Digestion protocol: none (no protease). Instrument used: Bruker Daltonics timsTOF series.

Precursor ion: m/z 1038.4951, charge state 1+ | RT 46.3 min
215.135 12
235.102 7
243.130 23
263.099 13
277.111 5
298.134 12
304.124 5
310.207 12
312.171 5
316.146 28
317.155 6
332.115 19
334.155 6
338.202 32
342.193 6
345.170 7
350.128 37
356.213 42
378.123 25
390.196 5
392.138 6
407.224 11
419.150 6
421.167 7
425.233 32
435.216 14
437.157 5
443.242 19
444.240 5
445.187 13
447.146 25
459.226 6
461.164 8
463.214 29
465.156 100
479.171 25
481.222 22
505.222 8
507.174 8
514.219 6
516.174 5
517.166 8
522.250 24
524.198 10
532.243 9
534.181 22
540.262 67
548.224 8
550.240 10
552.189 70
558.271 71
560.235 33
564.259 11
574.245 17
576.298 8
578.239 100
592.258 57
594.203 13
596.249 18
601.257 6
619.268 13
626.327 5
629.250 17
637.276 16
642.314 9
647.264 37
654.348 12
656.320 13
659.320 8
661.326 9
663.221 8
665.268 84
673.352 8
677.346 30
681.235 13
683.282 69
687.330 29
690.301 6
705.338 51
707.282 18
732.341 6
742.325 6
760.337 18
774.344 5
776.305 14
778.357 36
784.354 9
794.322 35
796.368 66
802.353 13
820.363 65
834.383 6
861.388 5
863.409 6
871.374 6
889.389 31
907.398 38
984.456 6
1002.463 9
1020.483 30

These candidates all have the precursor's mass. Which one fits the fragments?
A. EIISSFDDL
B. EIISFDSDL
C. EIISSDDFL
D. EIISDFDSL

Option D.

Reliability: firm, 99%
Peak labels: 215.14 a2 | 235.10 int(DF-CO) | 243.13 b2 | 263.10 int(DF) | 316.15 y3-H2O | 317.16 y3-H2O 13C | 332.12 int(SDF-H2O) | 334.16 y3 | 350.13 int(SDF) | 356.21 b3 | 378.12 int(DFD) | 425.23 b4-H2O | 443.24 b4 | 444.24 b4 13C | 463.21 y4-H2O | 465.16 int(SDFD) | 481.22 y4 | 540.26 b5-H2O | 558.27 b5 | 578.24 y5-H2O | 596.25 y5 | 665.27 y6-H2O | 677.35 a6 | 683.28 y6 | 687.33 b6-H2O | 705.34 b6 | 778.36 y7-H2O | 796.37 y7 | 802.35 b7-H2O | 820.36 b7 | 889.39 b8-H2O | 907.40 b8 | 1020.48 precursor-H2O